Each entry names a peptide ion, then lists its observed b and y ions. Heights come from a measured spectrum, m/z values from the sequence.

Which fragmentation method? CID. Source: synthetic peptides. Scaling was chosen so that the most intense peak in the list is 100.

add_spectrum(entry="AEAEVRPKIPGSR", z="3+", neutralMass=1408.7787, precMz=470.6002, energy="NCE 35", peak_mz=np.array([994.568, 881.484, 754.457, 753.389, 669.878, 657.404, 656.336, 618.341, 605.357, 569.838, 546.314, 529.309, 505.317, 500.235, 497.788, 455.783, 441.246, 416.225, 401.167, 377.732, 329.206, 328.672, 319.172, 272.124, 265.158, 262.151, 208.616, 201.087, 175.119]), ab=np.array([3, 2, 2, 1, 10, 1, 2, 1, 100, 15, 1, 2, 18, 1, 10, 8, 10, 25, 2, 2, 1, 1, 3, 3, 2, 1, 7, 16, 1]), assignment=["b9", "b8", "y7", "b7", "y12^2", "y6", "b6", "b12^2", "y11^2", "y10^2", "b10^2", "y5", "y9^2", "b5", "b9^2", "y8^2", "b8^2", "y4", "b4", "y7^2", "y6^2", "b6^2", "y3", "b3", "y5^2", "y2", "y4^2", "b2", "y1"])

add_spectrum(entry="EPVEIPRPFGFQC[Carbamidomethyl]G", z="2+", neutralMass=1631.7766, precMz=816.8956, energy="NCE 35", peak_mz=np.array([1503.741, 1406.688, 1397.721, 1307.620, 1269.663, 1178.578, 1122.594, 1065.573, 1065.493, 968.441, 918.504, 821.452, 812.340, 779.380, 752.374, 715.287, 703.848, 699.364, 665.350, 654.314, 635.335, 589.792, 568.298, 568.218, 533.290, 533.250, 511.197, 484.724, 455.214, 411.229, 364.129, 326.171, 236.070]), ab=np.array([1, 1, 2, 4, 2, 11, 1, 100, 100, 3, 1, 1, 1, 6, 2, 2, 4, 2, 1, 8, 1, 6, 9, 9, 7, 7, 1, 1, 1, 1, 3, 1, 1]), assignment=["y13", "y12", "b12", "y11", "b11", "y10", "b10", "b9", "y9", "y8", "b8", "b7", "y7", "b13^2", "y13^2", "y6", "y12^2", "b12^2", "b6", "y11^2", "b11^2", "y10^2", "b5", "y5", "b9^2", "y9^2", "y4", "y8^2", "b4", "b7^2", "y3", "b3", "y2"])

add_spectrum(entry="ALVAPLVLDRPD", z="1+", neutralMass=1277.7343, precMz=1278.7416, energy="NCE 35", peak_mz=np.array([1207.704, 1145.704, 1094.620, 1048.651, 995.552, 924.515, 892.550, 827.462, 777.523, 714.378, 664.439, 615.310, 565.371, 502.226, 452.287, 387.199]), ab=np.array([3, 40, 10, 100, 20, 30, 5, 2, 13, 9, 7, 5, 12, 3, 5, 41]), assignment=["y11", "b11", "y10", "b10", "y9", "y8", "b9", "y7", "b8", "y6", "b7", "y5", "b6", "y4", "b5", "y3"])

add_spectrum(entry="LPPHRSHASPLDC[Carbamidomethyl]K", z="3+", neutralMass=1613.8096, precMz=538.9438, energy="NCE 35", peak_mz=np.array([1193.654, 1170.568, 1080.570, 1014.467, 983.517, 927.435, 896.485, 825.448, 790.376, 751.370, 734.859, 719.339, 702.844, 688.389, 654.844, 632.307, 601.357, 597.331, 585.788, 535.254, 507.737, 492.262, 464.221, 448.746, 445.256, 422.170, 413.228, 360.173, 316.657, 308.197, 307.143, 301.182, 223.132, 211.144]), ab=np.array([1, 1, 1, 1, 1, 1, 1, 1, 2, 5, 3, 3, 100, 1, 51, 4, 1, 1, 1, 1, 3, 5, 1, 5, 1, 1, 3, 1, 1, 3, 19, 1, 1, 4]), assignment=["b11", "y10", "b10", "y9", "b9", "y8", "b8", "b7", "y7", "y13^2", "b13^2", "y6", "y12^2", "b6", "b12^2", "y5", "b5", "b11^2", "y10^2", "y4", "y9^2", "b9^2", "y8^2", "b8^2", "b4", "y3", "b7^2", "y6^2", "y5^2", "b3", "y2", "b5^2", "b4^2", "b2"])

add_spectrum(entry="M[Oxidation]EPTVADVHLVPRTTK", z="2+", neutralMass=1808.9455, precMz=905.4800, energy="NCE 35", peak_mz=np.array([1663.847, 1662.917, 1562.800, 1533.875, 1461.752, 1436.822, 1335.774, 1305.651, 1236.706, 1208.598, 1165.669, 1109.530, 1050.642, 996.445, 951.573, 859.387, 832.427, 814.515, 767.441, 760.318, 731.380, 718.915, 701.430, 668.391, 653.329, 645.291, 618.857, 602.362, 583.338, 574.254, 555.268, 525.825, 505.309, 476.290, 475.186, 374.138, 349.208, 277.085]), ab=np.array([1, 2, 1, 7, 1, 2, 6, 1, 26, 69, 17, 23, 45, 10, 27, 21, 14, 21, 100, 19, 4, 5, 40, 2, 3, 5, 2, 76, 3, 7, 4, 1, 4, 1, 3, 2, 2, 1]), assignment=["b15", "y15", "b14", "y14", "b13", "y13", "y12", "b12", "y11", "b11", "y10", "b10", "y9", "b9", "y8", "b8", "b15^2", "y7", "y14^2", "b7", "b13^2", "y13^2", "y6", "y12^2", "b12^2", "b6", "y11^2", "y5", "y10^2", "b5", "b10^2", "y9^2", "y4", "y8^2", "b4", "b3", "y3", "b2"])

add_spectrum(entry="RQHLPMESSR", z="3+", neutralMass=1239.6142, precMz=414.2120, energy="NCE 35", peak_mz=np.array([956.462, 892.446, 819.403, 763.403, 706.319, 632.363, 609.266, 542.764, 535.310, 533.759, 490.243, 478.226, 446.727, 422.226, 410.205, 382.205, 353.663, 349.183, 316.685, 305.137, 285.167, 268.159, 262.151, 239.616, 211.617, 175.119, 175.095, 143.087, 131.579]), ab=np.array([1, 1, 1, 1, 28, 1, 7, 2, 46, 1, 8, 10, 5, 30, 1, 6, 100, 5, 7, 6, 2, 17, 1, 1, 3, 6, 6, 1, 1]), assignment=["y8", "b7", "y7", "b6", "y6", "b5", "y5", "y9^2", "b4", "b9^2", "b8^2", "y4", "b7^2", "b3", "y7^2", "b6^2", "y6^2", "y3", "b5^2", "y5^2", "b2", "b4^2", "y2", "y4^2", "b3^2", "y1", "y3^2", "b2^2", "y2^2"])

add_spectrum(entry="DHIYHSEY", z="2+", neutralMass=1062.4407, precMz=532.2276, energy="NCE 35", peak_mz=np.array([948.421, 882.374, 811.362, 753.331, 698.278, 666.299, 535.215, 474.714, 441.691, 406.185, 398.156, 377.169, 366.177, 333.653, 311.124, 268.111, 265.124, 253.093, 182.081]), ab=np.array([1, 10, 38, 12, 27, 20, 1, 29, 100, 1, 6, 13, 27, 9, 4, 1, 1, 46, 8]), assignment=["y7", "b7", "y6", "b6", "y5", "b5", "y4", "y7^2", "b7^2", "y6^2", "y3", "b6^2", "b3", "b5^2", "y2", "y4^2", "b4^2", "b2", "y1"])

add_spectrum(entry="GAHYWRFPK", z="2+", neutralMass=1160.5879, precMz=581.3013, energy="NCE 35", peak_mz=np.array([1033.537, 1015.490, 918.437, 896.478, 771.369, 733.414, 615.267, 552.791, 547.335, 517.272, 508.248, 459.722, 448.742, 429.188, 391.234, 386.188, 367.211, 308.137, 274.171, 266.125, 244.166, 215.098]), ab=np.array([4, 1, 18, 46, 10, 49, 5, 4, 12, 100, 24, 4, 3, 12, 6, 2, 1, 1, 1, 21, 7, 1]), assignment=["y7", "b8", "b7", "y6", "b6", "y5", "b5", "y8^2", "y4", "y7^2", "b8^2", "b7^2", "y6^2", "b4", "y3", "b6^2", "y5^2", "b5^2", "y4^2", "b3", "y2", "b4^2"])

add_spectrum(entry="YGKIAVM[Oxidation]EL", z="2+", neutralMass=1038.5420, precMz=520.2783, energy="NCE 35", peak_mz=np.array([908.455, 876.486, 819.464, 779.412, 691.370, 632.377, 578.285, 533.308, 507.248, 462.271, 454.731, 410.236, 408.180, 390.210, 349.187, 267.158, 261.145, 221.092]), ab=np.array([39, 12, 13, 86, 22, 100, 16, 44, 44, 36, 99, 4, 87, 30, 21, 1, 15, 6]), assignment=["b8", "y8", "y7", "b7", "y6", "b6", "y5", "b5", "y4", "b4", "b8^2", "y7^2", "y3", "b7^2", "b3", "b5^2", "y2", "b2"])

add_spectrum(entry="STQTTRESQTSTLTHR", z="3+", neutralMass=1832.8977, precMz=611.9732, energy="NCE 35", peak_mz=np.array([1522.734, 1421.687, 1308.603, 1207.555, 1159.570, 1120.523, 1030.528, 1019.475, 943.496, 891.417, 830.400, 823.416, 815.437, 804.385, 761.871, 759.387, 714.389, 711.347, 708.863, 675.342, 658.339, 654.805, 627.357, 604.281, 580.289, 560.765, 526.310, 519.241, 515.767, 510.241, 472.251, 446.212, 418.193, 413.226, 408.222, 402.696, 357.698, 338.175, 317.146, 314.182, 312.178, 263.658, 207.116, 189.087, 175.119]), ab=np.array([1, 1, 1, 3, 1, 7, 1, 14, 4, 9, 8, 96, 68, 14, 4, 100, 51, 3, 32, 8, 9, 2, 50, 5, 6, 14, 42, 2, 12, 8, 2, 7, 5, 42, 16, 2, 9, 1, 2, 4, 10, 2, 1, 5, 2]), assignment=["b14", "b13", "b12", "b11", "y10", "b10", "y9", "b9", "y8", "b8", "b15^2", "y14^2", "y7", "b7", "b14^2", "y13^2", "y6", "b13^2", "y12^2", "b6", "y11^2", "b12^2", "y5", "b11^2", "y10^2", "b10^2", "y4", "b5", "y9^2", "b9^2", "y8^2", "b8^2", "b4", "y3", "y7^2", "b7^2", "y6^2", "b6^2", "b3", "y5^2", "y2", "y4^2", "y3^2", "b2", "y1"])

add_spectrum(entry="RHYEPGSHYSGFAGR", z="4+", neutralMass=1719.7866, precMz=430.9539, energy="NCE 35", peak_mz=np.array([1135.528, 1038.475, 981.454, 964.438, 894.422, 827.379, 782.850, 773.845, 757.363, 745.334, 740.347, 714.321, 709.815, 683.326, 636.281, 632.789, 607.771, 594.299, 586.273, 568.268, 564.255, 522.236, 519.741, 507.267, 497.225, 491.230, 482.723, 476.549, 473.546, 457.231, 450.246, 447.714, 424.523, 422.195, 414.193, 405.516, 379.185, 379.181, 376.505, 370.677, 342.167, 322.151, 303.178, 298.812, 297.653, 294.167, 293.640, 276.465, 254.137, 247.454, 232.140, 229.119, 228.447, 225.627, 175.119, 153.082, 152.092, 147.587]), ab=np.array([1, 1, 1, 1, 1, 2, 1, 1, 3, 1, 1, 1, 2, 1, 3, 2, 1, 21, 23, 100, 1, 1, 4, 15, 1, 2, 19, 3, 10, 11, 3, 2, 1, 8, 1, 14, 79, 79, 13, 4, 4, 7, 7, 1, 1, 42, 79, 2, 1, 1, 3, 11, 1, 1, 1, 1, 1, 2]), assignment=["y11", "y10", "y9", "b8", "y8", "b7", "y14^2", "b14^2", "y7", "b13^2", "b6", "y13^2", "b12^2", "b5", "b11^2", "y12^2", "b10^2", "y6", "b4", "y11^2", "b9^2", "y14^3", "y10^2", "y5", "b13^3", "y9^2", "b8^2", "y13^3", "b12^3", "b3", "y4", "y8^2", "b11^3", "y12^3", "b7^2", "b10^3", "y7^2", "y11^3", "b9^3", "b6^2", "b5^2", "b8^3", "y3", "y8^3", "y6^2", "b2", "b4^2", "b7^3", "y5^2", "b6^3", "y2", "b3^2", "b5^3", "y4^2", "y1", "b3^3", "y3^2", "b2^2"])